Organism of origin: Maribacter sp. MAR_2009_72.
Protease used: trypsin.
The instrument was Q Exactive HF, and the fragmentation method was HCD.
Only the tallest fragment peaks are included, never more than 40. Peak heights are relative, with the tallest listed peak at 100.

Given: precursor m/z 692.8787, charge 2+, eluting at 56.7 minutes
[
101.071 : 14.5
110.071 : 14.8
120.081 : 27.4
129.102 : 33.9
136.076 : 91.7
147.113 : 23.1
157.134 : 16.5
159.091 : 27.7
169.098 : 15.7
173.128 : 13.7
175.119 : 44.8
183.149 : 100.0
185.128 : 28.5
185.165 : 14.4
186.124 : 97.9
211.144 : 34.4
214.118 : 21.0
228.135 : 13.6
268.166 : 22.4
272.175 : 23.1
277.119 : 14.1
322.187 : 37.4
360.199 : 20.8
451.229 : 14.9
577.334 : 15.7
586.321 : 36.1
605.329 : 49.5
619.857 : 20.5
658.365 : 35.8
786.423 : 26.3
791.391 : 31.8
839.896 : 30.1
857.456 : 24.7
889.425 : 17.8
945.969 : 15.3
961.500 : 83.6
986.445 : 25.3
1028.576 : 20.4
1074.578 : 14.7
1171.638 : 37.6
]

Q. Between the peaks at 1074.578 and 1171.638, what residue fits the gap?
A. A residue mass of 97.053, that of proline (P), matches the observed gap of 97.060.

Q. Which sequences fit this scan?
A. NVPIGLGEPVFDK (confidence 0.99)

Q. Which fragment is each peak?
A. 186.12 [a_2]; 961.50 [y_9]; 605.33 [y_5]; 1171.64 [y_11]; 586.32 [y_11++]; 129.10 [y_1-H2O]; 791.39 [y_7]; 120.08 [Imm-F]; 147.11 [y_1]; 268.17 [int PIG]; 214.12 [b_2]; 577.33 [b_6-NH3]; 1074.58 [y_10]; 228.14 [int GLG]

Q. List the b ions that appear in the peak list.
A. b2.